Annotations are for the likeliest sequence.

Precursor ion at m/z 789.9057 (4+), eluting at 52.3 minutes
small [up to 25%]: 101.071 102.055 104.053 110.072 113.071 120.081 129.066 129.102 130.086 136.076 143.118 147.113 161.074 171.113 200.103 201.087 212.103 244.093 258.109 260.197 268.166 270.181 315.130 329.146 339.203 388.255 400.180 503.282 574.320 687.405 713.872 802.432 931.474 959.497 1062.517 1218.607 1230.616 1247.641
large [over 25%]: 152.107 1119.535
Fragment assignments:
- 101.07: Imm-Q
- 102.06: Imm-E
- 104.05: Imm-M
- 120.08: Imm-F
- 129.07: int GA
- 129.10: y1-H2O
- 130.09: y1-NH3
- 143.12: a2
- 147.11: y1
- 171.11: b2
- 200.10: int AAG
- 201.09: int AE
- 244.09: int DQ
- 258.11: int GAE
- 260.20: y2
- 268.17: int AK[+68.0262]
- 270.18: b3
- 315.13: int NAE
- 329.15: int AGAE
- 339.20: int AAK[+68.0262]
- 388.26: y3
- 503.28: y4
- 574.32: y5
- 687.41: y6
- 713.87: b14++
- 802.43: y7
- 931.47: y8
- 959.50: b10
- 1062.52: y9
- 1119.54: y10
- 1218.61: y11
- 1230.62: b13
Matches:
* VAVFTQGANAEAAK[+68.0262]AAGAELVGMEDLADQIK | 99%
PTMs: crotonylation on K14
Theoretical neutral mass: 3155.5809 Da
Bonds covered: 16 of 30
Protein's organism: Escherichia coli
Residues the ladder does not order: V1-A2, F4-A10, E11-A13, A15-L20

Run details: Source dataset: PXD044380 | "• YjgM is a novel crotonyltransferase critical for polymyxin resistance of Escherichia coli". The analysed material came from Escherichia coli. Conditions of this sample: material: whole-cell protein; genotype: wild type; extract: crotonyl-lysine peptide enrichment. The protease here was trypsin. Setup: Q Exactive, HCD.